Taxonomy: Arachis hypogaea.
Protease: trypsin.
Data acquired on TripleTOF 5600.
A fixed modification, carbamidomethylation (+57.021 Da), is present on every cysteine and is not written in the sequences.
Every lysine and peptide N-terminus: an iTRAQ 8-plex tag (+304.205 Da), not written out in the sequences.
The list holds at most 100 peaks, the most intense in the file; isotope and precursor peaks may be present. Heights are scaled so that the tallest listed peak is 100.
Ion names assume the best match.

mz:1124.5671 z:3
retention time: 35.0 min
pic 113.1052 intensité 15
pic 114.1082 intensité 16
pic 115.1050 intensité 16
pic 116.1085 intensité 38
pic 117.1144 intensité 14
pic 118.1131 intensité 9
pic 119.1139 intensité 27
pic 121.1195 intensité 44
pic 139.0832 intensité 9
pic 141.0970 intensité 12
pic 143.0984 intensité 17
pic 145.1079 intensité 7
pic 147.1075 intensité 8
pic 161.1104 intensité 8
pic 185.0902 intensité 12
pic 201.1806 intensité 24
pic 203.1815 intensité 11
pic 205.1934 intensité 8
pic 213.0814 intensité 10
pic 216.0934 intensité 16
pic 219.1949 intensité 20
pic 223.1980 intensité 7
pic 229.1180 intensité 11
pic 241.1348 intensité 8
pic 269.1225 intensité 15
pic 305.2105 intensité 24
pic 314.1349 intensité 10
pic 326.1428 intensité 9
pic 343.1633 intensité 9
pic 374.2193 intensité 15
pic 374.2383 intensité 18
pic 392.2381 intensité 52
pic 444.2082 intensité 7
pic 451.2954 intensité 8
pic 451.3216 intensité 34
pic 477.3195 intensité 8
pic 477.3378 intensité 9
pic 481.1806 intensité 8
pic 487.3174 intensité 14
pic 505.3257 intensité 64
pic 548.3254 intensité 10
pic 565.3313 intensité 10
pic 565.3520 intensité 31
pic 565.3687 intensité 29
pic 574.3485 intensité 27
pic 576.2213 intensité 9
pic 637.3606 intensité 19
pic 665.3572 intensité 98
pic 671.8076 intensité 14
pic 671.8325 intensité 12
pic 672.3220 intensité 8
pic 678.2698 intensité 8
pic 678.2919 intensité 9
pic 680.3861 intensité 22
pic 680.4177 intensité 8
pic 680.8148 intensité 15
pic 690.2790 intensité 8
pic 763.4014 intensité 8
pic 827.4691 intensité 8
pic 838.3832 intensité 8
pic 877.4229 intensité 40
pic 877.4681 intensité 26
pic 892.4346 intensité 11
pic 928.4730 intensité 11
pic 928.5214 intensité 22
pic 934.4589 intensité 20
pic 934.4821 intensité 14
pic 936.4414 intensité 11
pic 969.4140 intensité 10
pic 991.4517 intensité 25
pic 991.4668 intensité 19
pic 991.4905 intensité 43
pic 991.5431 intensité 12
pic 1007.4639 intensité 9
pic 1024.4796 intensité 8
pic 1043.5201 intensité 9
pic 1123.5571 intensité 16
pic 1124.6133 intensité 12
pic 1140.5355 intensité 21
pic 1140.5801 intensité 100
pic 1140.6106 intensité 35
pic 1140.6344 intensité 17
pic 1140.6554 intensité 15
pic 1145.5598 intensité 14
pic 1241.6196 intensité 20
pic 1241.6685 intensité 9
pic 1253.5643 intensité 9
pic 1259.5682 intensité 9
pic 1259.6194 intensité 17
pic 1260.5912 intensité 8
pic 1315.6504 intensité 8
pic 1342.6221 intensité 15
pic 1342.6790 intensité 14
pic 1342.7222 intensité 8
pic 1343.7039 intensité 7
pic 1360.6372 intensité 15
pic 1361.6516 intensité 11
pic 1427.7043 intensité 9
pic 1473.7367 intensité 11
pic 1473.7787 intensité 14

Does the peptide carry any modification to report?
Yes, record deamidation on N5.

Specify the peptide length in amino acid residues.
It contains 26 residues.

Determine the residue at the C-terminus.
K = lysine.

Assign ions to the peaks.
451.3216: y1 +K, 565.3687: y2 +N, 680.3861: y3 +D, 827.4691: y4 +F, 928.5214: y5 +T, 1043.5201: y6 +D, 1140.5801: y7 +P, 1241.6196: y8 +T, 1342.6790: y9 +T, 671.8325: y9++, 392.2381: b1 +S, 505.3257: b2 +I, 665.3572: b3 +C, 877.4229: b5 +PN(+0.98), 934.4589: b6 +G, 991.4905: b7 +G, 1145.5598: b9 +PG, 1259.6194: b10 +N, 1360.6372: b11 +T, 1473.7367: b12 +L, 548.3254: y2-NH3, 487.3174: b2-H2O, 1342.6221: b11-H2O, 477.3378: a2, 637.3606: a3, 229.1180: internal-LD, 269.1225: internal-PGN, 314.1349: internal-TPD, 326.1428: internal-GPGN, 343.1633: internal-NLD, 444.2082: internal-TNLD, 305.2105: whole tag, 113.1052: reporter ion, 114.1082: reporter ion, 115.1050: reporter ion, 116.1085: reporter ion, 117.1144: reporter ion, 118.1131: reporter ion, 119.1139: reporter ion, 121.1195: reporter ion, 1361.6516: b11 M+1

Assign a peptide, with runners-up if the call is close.
1) SICPN(+0.98)GGPGNTLTNLDLTTPDTFDNK: very likely, 95%